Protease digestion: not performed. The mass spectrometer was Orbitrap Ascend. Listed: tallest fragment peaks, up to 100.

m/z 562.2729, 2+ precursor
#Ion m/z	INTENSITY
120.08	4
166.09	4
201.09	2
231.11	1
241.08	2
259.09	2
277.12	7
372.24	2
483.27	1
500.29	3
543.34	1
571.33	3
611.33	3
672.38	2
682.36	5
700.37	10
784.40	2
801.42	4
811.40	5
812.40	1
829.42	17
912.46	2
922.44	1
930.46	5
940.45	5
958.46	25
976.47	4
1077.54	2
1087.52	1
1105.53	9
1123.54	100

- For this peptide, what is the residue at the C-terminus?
  Phenylalanine (F).

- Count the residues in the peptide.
  It has 9 residues.

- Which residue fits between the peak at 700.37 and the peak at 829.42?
  Observed 129.05, residue mass 129.04, matched to glutamate (E).

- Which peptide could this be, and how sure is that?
  RSKQAEEEF
Reliability: almost certain

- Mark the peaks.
  m/z 1123.54: precursor
m/z 958.46: b8
m/z 829.42: b7
m/z 700.37: b6
m/z 277.12: y2-H2O
m/z 930.46: a8
m/z 940.45: b8-H2O
m/z 682.36: b6-H2O
m/z 811.40: b7-H2O
m/z 801.42: a7
m/z 166.09: y1
m/z 120.08: imm. F
m/z 571.33: b5
m/z 500.29: b4
m/z 672.38: a6
m/z 372.24: b3
m/z 483.27: b4-NH3
m/z 812.40: b7-NH3
m/z 543.34: a5

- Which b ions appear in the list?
  b3, b4, b5, b6, b7 and b8.

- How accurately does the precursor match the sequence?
  By calculation the m/z is 562.2726, which means an error of +0.6 ppm.